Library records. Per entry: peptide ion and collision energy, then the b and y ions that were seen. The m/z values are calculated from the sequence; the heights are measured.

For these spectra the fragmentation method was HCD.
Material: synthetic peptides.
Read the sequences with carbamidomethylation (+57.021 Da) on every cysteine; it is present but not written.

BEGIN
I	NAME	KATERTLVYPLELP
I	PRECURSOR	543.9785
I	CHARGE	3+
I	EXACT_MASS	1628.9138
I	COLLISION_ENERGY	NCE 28
Mass | INTENSITY | assignment
116.071 | 901 | y1
200.139 | 14 | b2
229.155 | 155 | y2
344.193 | 18 | b6^2
358.197 | 26 | y3
450.269 | 15 | b8^2
531.801 | 210 | b9^2
580.327 | 192 | b10^2
636.869 | 328 | b11^2
687.378 | 88 | b6
701.390 | 999 | b12^2
757.932 | 250 | b13^2
800.462 | 19 | b7
899.531 | 80 | b8
1062.594 | 182 | b9
1401.774 | 17 | b12
END

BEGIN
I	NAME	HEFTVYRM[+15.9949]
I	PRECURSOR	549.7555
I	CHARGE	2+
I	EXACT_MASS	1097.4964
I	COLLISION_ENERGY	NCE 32
Mass | INTENSITY | assignment
166.053 | 174 | y1
267.109 | 999 | b2
414.177 | 83 | b3
467.233 | 48 | b7^2
485.218 | 76 | y3
515.225 | 37 | b4
584.286 | 67 | y4
614.293 | 52 | b5
685.334 | 213 | y5
777.357 | 38 | b6
832.402 | 687 | y6
961.445 | 369 | y7
END

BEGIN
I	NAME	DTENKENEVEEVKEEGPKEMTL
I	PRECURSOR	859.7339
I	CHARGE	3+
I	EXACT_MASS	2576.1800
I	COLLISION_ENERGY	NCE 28
Mass | INTENSITY | assignment
132.102 | 173 | y1
217.082 | 283 | b2
233.150 | 999 | y2
480.699 | 375 | b8^2
530.233 | 256 | b9^2
581.295 | 291 | y10^2
594.754 | 325 | b10^2
630.829 | 425 | y11^2
659.276 | 215 | b11^2
717.305 | 346 | b6
775.402 | 675 | y7
837.379 | 321 | b14^2
901.900 | 397 | b15^2
904.444 | 425 | y8
930.411 | 336 | b16^2
960.391 | 391 | b8
978.937 | 342 | b17^2
995.470 | 332 | y17^2
1033.487 | 548 | y9
1042.985 | 435 | b18^2
1059.459 | 347 | b9
1116.539 | 427 | y19^2
1161.582 | 308 | y10
1181.060 | 285 | y20^2
END

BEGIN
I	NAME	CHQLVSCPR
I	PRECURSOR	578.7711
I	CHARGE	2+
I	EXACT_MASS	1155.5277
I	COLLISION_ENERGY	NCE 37
Mass | INTENSITY | assignment
175.119 | 60 | y1
272.172 | 126 | y2
298.097 | 999 | b2
426.155 | 331 | b3
432.202 | 58 | y3
498.756 | 122 | y8^2
519.234 | 337 | y4
539.240 | 75 | b4
618.303 | 457 | y5
638.308 | 19 | b5
731.387 | 803 | y6
859.445 | 974 | y7
996.504 | 17 | y8
END

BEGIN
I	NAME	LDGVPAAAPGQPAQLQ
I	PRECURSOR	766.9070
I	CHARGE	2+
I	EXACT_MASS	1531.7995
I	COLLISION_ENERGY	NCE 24
Mass | INTENSITY | assignment
147.076 | 242 | y1
229.118 | 24 | b2
260.160 | 387 | y2
286.140 | 127 | b3
385.208 | 213 | b4
388.219 | 66 | y3
459.256 | 11 | y4
482.261 | 23 | b5
553.298 | 42 | b6
556.309 | 541 | y5
624.335 | 138 | b7
684.367 | 16 | y6
695.372 | 495 | b8
741.389 | 15 | y7
838.442 | 999 | y8
849.446 | 13 | b10
909.479 | 225 | y9
977.505 | 295 | b11
980.516 | 36 | y10
1145.595 | 88 | b13
1148.606 | 363 | y12
1273.654 | 186 | b14
1386.738 | 103 | b15
END

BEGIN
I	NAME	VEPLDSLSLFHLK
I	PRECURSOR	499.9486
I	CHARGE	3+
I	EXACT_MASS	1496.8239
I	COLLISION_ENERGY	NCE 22
Mass | INTENSITY | assignment
147.113 | 6 | y1
229.118 | 279 | b2
260.197 | 8 | y2
272.666 | 1 | y4^2
326.171 | 16 | b3
329.208 | 4 | y5^2
372.724 | 11 | y6^2
397.256 | 8 | y3
429.266 | 2 | y7^2
439.255 | 1 | b4
472.782 | 5 | y8^2
530.295 | 12 | y9^2
544.324 | 20 | y4
554.282 | 1 | b5
586.837 | 16 | y10^2
619.824 | 1 | b11^2
635.364 | 999 | y11^2
641.314 | 12 | b6
657.408 | 11 | y5
699.885 | 23 | y12^2
744.440 | 33 | y6
754.398 | 2 | b7
841.430 | 2 | b8
857.524 | 4 | y7
944.556 | 5 | y8
1059.583 | 18 | y9
1172.667 | 3 | y10
END

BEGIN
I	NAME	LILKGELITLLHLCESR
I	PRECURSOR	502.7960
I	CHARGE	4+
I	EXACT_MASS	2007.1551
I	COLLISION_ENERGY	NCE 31
Mass | INTENSITY | assignment
175.119 | 71 | y1
227.175 | 260 | b2
262.151 | 201 | y2
401.187 | 338 | y6^2
457.729 | 378 | y7^2
514.271 | 274 | y8^2
514.277 | 274 | y13^3
551.224 | 199 | y4
556.975 | 307 | y14^3
564.795 | 999 | y9^2
594.670 | 499 | y15^3
621.337 | 77 | y10^2
632.364 | 69 | y16^3
654.419 | 212 | b6
664.308 | 381 | y5
677.879 | 65 | y11^2
767.503 | 390 | b7
770.911 | 641 | y13^2
801.367 | 455 | y6
834.959 | 87 | y14^2
914.451 | 205 | y7
1027.535 | 77 | y8
END

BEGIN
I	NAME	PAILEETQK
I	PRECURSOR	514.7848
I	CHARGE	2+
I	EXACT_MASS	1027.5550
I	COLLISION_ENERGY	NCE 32
Mass | INTENSITY | assignment
147.113 | 328 | y1
169.097 | 999 | b2
275.171 | 85 | y2
282.181 | 344 | b3
376.219 | 143 | y3
395.265 | 84 | b4
505.262 | 166 | y4
634.304 | 311 | y5
747.388 | 561 | y6
860.472 | 459 | y7
931.509 | 409 | y8
END

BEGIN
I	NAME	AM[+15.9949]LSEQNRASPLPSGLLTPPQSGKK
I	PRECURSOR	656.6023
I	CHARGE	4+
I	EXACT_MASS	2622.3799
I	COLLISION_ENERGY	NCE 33
Mass | INTENSITY | assignment
147.113 | 61 | y1
183.111 | 10 | y5^3
219.080 | 356 | b2
275.208 | 8 | y2
322.690 | 38 | y6^2
332.164 | 77 | b3
332.229 | 11 | y3
371.216 | 439 | y7^2
419.196 | 16 | b4
419.261 | 38 | y4
421.740 | 95 | y8^2
473.724 | 10 | b8^2
478.282 | 11 | y9^2
509.243 | 11 | b9^2
547.320 | 22 | y5
548.238 | 10 | b5
552.759 | 59 | b10^2
563.335 | 8 | y11^2
601.285 | 67 | b11^2
644.373 | 235 | y6
655.377 | 134 | y13^2
657.827 | 166 | b12^2
706.354 | 25 | b13^2
741.425 | 999 | y7
749.870 | 12 | b14^2
764.748 | 13 | y22^3
778.380 | 128 | b15^2
802.443 | 26 | y23^3
826.432 | 22 | b24^3
834.922 | 67 | b16^2
842.473 | 409 | y8
891.464 | 13 | b17^2
946.441 | 13 | b8
955.557 | 127 | y9
1017.478 | 16 | b9
1104.510 | 69 | b10
1125.663 | 20 | y11
1212.695 | 25 | y12
1309.747 | 45 | y13
1314.647 | 106 | b12
END